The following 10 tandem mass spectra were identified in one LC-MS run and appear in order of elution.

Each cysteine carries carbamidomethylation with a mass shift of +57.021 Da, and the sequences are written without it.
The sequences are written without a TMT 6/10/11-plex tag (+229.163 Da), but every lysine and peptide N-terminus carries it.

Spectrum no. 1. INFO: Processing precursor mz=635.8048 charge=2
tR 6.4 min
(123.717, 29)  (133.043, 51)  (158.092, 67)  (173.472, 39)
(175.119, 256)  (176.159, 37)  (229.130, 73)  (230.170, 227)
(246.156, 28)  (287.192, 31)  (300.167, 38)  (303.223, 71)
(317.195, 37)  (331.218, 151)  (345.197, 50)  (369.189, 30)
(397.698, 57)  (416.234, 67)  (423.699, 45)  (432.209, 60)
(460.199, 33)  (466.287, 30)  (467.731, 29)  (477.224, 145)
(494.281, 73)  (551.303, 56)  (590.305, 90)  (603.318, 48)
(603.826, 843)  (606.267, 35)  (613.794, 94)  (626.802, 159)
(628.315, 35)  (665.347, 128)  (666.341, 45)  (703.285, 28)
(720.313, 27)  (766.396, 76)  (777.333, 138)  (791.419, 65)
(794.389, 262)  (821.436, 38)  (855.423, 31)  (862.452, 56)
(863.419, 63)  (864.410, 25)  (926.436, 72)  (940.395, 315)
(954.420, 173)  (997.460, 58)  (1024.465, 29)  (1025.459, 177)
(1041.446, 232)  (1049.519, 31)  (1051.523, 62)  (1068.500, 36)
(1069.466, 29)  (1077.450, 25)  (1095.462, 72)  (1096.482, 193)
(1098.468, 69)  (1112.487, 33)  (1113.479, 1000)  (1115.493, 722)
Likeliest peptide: TYGNECAAR (near certain, 99%)
Peak identities: 133.043 imm. C(cam) | 158.092 y1-17 | 175.119 y1 | 229.130 y2-17 | 230.170 whole tag | 246.156 y2 | 300.167 y3-17 | 303.223 a1 | 317.195 y3 | 331.218 b1 | 460.199 y4-17 | 466.287 a2 | 477.224 y4 | 494.281 b2 | 551.303 b3 | 606.267 y5 | 626.802 precursor-18^2 | 665.347 b4 | 703.285 y6-17 | 720.313 y6 | 766.396 a5 | 777.333 y7 | 794.389 b5 | 940.395 y8 | 954.420 b6 | 997.460 a7 | 1025.459 b7

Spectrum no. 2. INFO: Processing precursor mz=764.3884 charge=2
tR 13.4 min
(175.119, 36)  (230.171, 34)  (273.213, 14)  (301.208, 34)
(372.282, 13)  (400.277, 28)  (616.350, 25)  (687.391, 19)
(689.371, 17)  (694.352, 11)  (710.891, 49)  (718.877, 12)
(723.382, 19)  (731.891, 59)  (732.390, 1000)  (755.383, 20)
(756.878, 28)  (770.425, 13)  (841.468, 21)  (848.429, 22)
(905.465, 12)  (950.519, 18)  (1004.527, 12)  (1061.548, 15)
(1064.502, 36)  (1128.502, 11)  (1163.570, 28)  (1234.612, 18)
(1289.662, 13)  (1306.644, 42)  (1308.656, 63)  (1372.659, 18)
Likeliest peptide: AVSEAM[Oxidation]AYGVER (very likely, 90%)
Peak identities: 175.119 y1 | 230.171 whole tag | 273.213 a1 | 301.208 b1 | 372.282 a2 | 400.277 b2 | 616.350 b4 | 687.391 b5 | 694.352 y6 | 732.390 precursor-64^2 | 755.383 precursor-18^2 | 770.425 b6-64 | 841.468 b7-64 | 848.429 y8-64 | 905.465 b7 | 1004.527 b8-64 | 1061.548 b9-64 | 1064.502 y10-64 | 1128.502 y10 | 1163.570 y11-64 | 1289.662 b11-64

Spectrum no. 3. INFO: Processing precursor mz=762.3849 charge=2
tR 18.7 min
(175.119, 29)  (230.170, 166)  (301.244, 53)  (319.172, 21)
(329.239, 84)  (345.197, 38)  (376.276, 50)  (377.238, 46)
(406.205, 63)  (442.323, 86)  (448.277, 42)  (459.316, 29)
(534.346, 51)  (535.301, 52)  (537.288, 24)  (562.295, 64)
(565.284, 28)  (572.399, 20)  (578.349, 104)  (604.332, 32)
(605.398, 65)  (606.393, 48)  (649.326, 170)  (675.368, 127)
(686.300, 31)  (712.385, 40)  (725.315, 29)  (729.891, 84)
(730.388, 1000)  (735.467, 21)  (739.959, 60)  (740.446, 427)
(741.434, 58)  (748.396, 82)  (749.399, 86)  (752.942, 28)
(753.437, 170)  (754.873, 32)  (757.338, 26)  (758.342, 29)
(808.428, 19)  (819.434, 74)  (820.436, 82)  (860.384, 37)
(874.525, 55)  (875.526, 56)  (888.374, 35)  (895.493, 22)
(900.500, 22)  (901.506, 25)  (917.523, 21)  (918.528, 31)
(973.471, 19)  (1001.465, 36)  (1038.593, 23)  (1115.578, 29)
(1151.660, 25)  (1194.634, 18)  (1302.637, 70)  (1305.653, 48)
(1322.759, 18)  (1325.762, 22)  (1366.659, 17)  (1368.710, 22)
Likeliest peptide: DGYCYLM[Oxidation]K (very likely, 90%)
Peak identities: 230.170 whole tag | 345.197 b1 | 376.276 y1 | 459.316 y2-64 | 537.288 a3 | 565.284 b3 | 572.399 y3-64 | 725.315 b4 | 730.388 precursor-64^2 | 735.467 y4-64 | 860.384 a5 | 888.374 b5 | 895.493 y5-64 | 973.471 a6 | 1001.465 b6 | 1115.578 y7-64

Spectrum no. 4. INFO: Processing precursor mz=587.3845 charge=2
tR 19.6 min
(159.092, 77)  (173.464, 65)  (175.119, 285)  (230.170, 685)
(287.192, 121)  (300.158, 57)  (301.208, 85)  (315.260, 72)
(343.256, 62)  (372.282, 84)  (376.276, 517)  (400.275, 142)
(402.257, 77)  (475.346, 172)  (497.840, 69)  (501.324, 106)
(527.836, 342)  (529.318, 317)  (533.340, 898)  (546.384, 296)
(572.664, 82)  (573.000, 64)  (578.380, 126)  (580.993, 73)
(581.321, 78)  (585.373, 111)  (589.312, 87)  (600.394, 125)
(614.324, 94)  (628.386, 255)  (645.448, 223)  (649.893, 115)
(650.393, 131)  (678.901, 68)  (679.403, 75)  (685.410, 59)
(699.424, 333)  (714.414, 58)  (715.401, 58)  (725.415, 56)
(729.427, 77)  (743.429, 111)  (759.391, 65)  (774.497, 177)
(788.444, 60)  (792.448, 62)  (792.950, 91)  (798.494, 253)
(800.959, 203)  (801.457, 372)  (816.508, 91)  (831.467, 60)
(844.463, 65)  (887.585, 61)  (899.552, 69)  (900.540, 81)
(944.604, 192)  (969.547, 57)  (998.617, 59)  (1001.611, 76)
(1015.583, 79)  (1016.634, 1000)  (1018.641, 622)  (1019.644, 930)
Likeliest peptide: GLEVAVK (very likely, 95%)
Peak identities: 230.170 whole tag | 287.192 b1 | 300.158 int(EVA) | 372.282 a2 | 376.276 y1 | 400.275 b2 | 475.346 y2 | 501.324 a3 | 529.318 b3 | 546.384 y3 | 578.380 precursor-18^2 | 600.394 a4 | 628.386 b4 | 645.448 y4 | 699.424 b5 | 774.497 y5 | 798.494 b6 | 887.585 y6

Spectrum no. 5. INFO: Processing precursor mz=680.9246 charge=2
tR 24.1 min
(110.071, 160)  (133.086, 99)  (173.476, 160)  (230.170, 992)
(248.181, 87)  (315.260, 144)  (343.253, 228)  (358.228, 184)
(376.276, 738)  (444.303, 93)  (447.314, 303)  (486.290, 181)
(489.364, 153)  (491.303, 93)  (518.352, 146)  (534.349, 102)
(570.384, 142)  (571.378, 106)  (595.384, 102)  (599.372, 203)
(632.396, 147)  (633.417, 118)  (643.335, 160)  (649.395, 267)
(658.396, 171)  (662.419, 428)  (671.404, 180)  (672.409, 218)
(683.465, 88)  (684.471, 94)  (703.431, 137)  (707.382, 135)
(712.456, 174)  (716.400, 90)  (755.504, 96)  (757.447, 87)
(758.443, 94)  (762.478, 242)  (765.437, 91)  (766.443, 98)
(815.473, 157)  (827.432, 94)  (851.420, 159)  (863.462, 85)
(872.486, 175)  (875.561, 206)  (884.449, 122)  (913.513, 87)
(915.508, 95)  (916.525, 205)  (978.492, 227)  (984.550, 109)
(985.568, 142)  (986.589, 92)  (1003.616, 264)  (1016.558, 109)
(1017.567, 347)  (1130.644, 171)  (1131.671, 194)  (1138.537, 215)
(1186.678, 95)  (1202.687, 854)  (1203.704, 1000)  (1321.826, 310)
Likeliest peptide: QQLLCLK (near certain, 99%)
Peak identities: 230.170 whole tag | 358.228 b1 | 376.276 y1 | 486.290 b2 | 489.364 y2 | 571.378 a3 | 599.372 b3 | 649.395 y3 | 672.409 precursor-17^2 | 712.456 b4 | 762.478 y4 | 872.486 b5 | 875.561 y5 | 985.568 b6 | 986.589 y6-17 | 1003.616 y6

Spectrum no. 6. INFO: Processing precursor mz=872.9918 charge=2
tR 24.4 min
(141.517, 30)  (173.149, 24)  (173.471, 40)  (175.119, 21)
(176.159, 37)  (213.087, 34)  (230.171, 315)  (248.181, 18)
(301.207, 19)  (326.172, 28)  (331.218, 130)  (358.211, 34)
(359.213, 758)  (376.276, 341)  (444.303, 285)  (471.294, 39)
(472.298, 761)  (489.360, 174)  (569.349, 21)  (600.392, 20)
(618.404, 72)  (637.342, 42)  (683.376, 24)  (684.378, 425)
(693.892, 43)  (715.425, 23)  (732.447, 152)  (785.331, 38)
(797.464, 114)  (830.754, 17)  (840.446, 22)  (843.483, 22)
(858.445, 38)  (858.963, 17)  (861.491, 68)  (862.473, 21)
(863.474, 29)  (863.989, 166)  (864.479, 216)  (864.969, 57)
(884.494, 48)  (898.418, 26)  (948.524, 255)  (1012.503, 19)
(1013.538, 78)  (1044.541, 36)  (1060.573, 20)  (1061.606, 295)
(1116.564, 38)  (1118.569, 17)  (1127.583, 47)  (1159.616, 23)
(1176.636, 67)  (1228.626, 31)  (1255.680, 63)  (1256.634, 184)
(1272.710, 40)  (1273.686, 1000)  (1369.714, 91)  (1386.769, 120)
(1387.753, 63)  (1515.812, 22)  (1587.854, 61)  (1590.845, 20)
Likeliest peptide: EIPDISENEIK (near certain, 99%)
Peak identities: 213.087 int(PD) | 230.171 whole tag | 326.172 int(IPD) | 331.218 a1 | 359.213 b1 | 376.276 y1 | 444.303 a2 | 472.298 b2 | 489.360 y2 | 569.349 b3 | 600.392 y3-18 | 618.404 y3 | 637.342 y9^2 | 684.378 b4 | 693.892 y10^2 | 715.425 y4-17 | 732.447 y4 | 797.464 b5 | 843.483 y5-18 | 861.491 y5 | 863.989 precursor-18^2 | 864.479 precursor-17^2 | 884.494 b6 | 948.524 y6 | 1013.538 b7 | 1061.606 y7 | 1127.583 b8 | 1159.616 y8-17 | 1176.636 y8 | 1228.626 a9 | 1255.680 y9-18 | 1256.634 b9 | 1273.686 y9 | 1369.714 b10 | 1386.769 y10

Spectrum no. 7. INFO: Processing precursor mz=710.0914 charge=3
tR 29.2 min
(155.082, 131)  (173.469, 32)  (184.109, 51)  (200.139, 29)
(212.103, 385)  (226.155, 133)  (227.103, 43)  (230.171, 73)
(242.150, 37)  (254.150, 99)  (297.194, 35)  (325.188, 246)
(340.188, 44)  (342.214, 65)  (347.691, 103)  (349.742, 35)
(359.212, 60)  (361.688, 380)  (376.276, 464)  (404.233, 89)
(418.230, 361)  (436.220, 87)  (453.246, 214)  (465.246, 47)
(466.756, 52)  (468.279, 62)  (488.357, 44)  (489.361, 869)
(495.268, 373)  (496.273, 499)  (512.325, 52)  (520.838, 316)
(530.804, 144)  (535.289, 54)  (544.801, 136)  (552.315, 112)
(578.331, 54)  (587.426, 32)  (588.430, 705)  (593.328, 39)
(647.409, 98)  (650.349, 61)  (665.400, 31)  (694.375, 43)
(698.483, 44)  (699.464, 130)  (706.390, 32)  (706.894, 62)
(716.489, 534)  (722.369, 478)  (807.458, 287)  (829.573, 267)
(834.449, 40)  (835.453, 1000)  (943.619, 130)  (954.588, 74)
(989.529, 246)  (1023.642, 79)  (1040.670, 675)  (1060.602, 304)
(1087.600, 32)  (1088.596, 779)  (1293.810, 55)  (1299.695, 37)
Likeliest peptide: EHPEIPGVPNLQVIK (near certain, 99%)
Peak identities: 155.082 int(PG) | 184.109 int(PN-28) | 212.103 int(PN) | 227.103 int(PE) | 230.171 whole tag | 242.150 int(LQ) | 254.150 int(PGV) | 325.188 int(PNL) | 340.188 int(PEI) | 359.212 b1 | 361.688 b4^2 | 376.276 y1 | 418.230 b5^2 | 453.246 int(PNLQ) | 465.246 int(PGVPN) | 466.756 b6^2 | 468.279 a2 | 489.361 y2 | 495.268 b7^2 | 496.273 b2 | 512.325 y7-17^2 | 520.838 y7^2 | 544.801 b8^2 | 552.315 int(PNLQV) | 578.331 int(PGVPNL) | 588.430 y3 | 593.328 b3 | 647.409 y10^2 | 650.349 b10^2 | 665.400 int(PNLQVI) | 694.375 a4 | 699.464 y4-17 | 706.894 b11^2 | 716.489 y4 | 722.369 b4 | 807.458 a5 | 829.573 y5 | 835.453 b5 | 943.619 y6 | 989.529 b7 | 1023.642 y7-17 | 1040.670 y7 | 1060.602 a8 | 1088.596 b8 | 1293.810 y10 | 1299.695 b10

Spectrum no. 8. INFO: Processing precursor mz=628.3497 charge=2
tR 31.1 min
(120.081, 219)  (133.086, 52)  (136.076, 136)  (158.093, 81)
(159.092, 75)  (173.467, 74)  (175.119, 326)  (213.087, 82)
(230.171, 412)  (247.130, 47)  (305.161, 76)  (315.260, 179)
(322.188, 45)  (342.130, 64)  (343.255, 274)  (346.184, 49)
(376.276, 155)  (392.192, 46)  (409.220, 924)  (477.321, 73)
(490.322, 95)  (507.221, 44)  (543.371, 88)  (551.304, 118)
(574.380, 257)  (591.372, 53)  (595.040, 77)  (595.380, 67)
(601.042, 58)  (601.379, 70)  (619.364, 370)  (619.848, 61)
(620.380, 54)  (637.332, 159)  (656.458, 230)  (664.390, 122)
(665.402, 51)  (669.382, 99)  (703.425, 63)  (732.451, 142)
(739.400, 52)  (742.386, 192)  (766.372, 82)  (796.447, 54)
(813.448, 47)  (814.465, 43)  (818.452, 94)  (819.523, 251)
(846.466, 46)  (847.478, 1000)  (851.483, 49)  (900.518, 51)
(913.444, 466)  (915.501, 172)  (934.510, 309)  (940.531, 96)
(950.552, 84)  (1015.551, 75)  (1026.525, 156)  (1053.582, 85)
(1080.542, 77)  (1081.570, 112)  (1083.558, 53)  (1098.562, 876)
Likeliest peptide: IFELDSFR (near certain, 99%)
Peak identities: 120.081 imm. F | 158.093 y1-17 | 175.119 y1 | 230.171 whole tag | 305.161 y2-17 | 315.260 a1 | 322.188 y2 | 343.255 b1 | 392.192 y3-17 | 409.220 y3 | 490.322 b2 | 507.221 y4-17 | 591.372 a3 | 619.364 b3 | 637.332 y5 | 732.451 b4 | 766.372 y6 | 847.478 b5 | 913.444 y7 | 934.510 b6 | 1053.582 a7 | 1081.570 b7

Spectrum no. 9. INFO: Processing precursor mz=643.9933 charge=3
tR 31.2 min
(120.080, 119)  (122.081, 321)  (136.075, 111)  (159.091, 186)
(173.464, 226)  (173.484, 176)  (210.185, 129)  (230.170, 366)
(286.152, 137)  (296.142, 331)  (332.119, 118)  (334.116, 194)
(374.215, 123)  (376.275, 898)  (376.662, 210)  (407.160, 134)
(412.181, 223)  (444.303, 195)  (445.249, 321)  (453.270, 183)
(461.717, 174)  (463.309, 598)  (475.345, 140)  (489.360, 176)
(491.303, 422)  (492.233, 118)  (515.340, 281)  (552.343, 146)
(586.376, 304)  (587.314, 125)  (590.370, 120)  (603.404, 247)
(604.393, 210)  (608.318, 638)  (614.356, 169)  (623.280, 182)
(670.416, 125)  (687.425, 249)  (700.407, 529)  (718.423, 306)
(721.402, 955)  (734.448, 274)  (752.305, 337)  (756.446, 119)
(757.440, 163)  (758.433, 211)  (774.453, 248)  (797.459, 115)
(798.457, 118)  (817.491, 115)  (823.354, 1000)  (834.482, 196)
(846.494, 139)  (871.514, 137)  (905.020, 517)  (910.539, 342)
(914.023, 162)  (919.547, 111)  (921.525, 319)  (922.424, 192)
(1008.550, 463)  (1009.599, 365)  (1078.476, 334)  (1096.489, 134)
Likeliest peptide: DM[Oxidation]MEAVSSIIYAAQR (very likely, 95%)
Peak identities: 136.075 imm. Y | 230.170 whole tag | 286.152 y2-17 | 374.215 y3 | 445.249 y4 | 492.233 b2 | 608.318 y5 | 623.280 b3 | 721.402 y6 | 823.354 b5 | 834.482 y7 | 921.525 y8 | 922.424 b6 | 1008.550 y9 | 1078.476 b8-18 | 1096.489 b8

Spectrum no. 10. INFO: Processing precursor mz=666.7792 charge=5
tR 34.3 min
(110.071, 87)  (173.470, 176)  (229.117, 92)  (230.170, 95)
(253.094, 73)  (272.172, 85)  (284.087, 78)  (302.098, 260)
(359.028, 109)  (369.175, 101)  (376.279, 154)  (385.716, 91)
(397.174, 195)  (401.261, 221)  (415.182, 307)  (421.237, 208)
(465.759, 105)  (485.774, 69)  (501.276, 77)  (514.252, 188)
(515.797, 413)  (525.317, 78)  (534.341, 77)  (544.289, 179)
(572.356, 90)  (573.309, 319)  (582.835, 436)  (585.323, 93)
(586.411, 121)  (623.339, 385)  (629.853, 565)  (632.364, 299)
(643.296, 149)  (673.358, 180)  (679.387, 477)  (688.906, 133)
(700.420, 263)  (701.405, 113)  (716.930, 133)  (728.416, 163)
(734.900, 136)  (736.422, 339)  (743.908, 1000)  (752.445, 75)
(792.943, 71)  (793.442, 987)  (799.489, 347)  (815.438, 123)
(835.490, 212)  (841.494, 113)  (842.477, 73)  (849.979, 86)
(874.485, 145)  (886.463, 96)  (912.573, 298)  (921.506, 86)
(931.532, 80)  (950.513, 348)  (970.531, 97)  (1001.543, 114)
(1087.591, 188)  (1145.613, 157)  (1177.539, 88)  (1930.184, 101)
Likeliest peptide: SALEASAAALAGGVALDEAGVM[Oxidation]DAKPLK (very likely, 90%)
Peak identities: 230.170 whole tag | 376.279 y1 | 586.411 y3 | 701.405 b5 | 716.930 y9^2 | 752.445 y10^2 | 874.485 y12^2 | 1001.543 b9

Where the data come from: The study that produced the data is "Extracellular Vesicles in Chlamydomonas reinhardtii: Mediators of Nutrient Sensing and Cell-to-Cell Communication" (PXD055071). The sample is from Chlamydomonas reinhardtii. For digestion, trypsin was used. Acquisition: HCD on Orbitrap Fusion.